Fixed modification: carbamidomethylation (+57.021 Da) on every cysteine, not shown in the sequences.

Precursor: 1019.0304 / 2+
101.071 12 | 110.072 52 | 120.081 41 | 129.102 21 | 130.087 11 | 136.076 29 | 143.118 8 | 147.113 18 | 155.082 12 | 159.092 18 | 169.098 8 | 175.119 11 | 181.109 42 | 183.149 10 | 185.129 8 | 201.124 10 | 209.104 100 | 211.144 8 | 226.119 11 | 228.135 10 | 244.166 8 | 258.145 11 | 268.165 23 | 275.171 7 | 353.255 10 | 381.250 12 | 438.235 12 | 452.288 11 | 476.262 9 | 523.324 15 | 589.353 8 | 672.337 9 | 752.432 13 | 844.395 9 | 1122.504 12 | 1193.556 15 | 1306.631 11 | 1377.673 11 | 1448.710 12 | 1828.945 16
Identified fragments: 147.113 -> y1 | 275.171 -> y2 | 438.235 -> y3 | 672.337 -> y5 | 1122.504 -> y9 | 1193.556 -> y10 | 1306.631 -> y11 | 1377.673 -> y12 | 1448.710 -> y13 | 1828.945 -> y17 | 209.104 -> b2 | 476.262 -> b5 | 129.102 -> y1-H2O | 130.087 -> y1-NH3 | 258.145 -> y2-NH3 | 181.109 -> a2 | 155.082 -> int PG | 169.098 -> int AP | 185.129 -> int IA | 226.119 -> int APG | 268.165 -> int PGL | 381.250 -> int PGLI | 452.288 -> int PGLIA | 523.324 -> int PGLIAA | 101.071 -> imm(Q) | 110.072 -> imm(H) | 120.081 -> imm(F) | 136.076 -> imm(Y)
Sequence: HAPGLIAALAYDTASFYQK (confidence 99%)
Modifications: none
Formula: C95H141N23O27
Precursor mass error: +4.7 ppm
Matched intensity: 82%
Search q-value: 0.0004
From protein: BRO1 domain-containing protein BROX (Brox, Q8K2Q7)
Protein's organism: Mus musculus
Precursor neutral mass: 2036.046 Da

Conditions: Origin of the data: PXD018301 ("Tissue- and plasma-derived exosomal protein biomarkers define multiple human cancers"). The study covers Homo sapiens and Mus musculus. The study profiles the proteome of exosomes and exomeres from cancer cell lines, tissue explants, plasma and other bodily fluids to find pan-exosome markers and cancer-specific exosomal protein biomarkers. Proteins were cut into peptides with trypsin. Precursors were fragmented using HCD.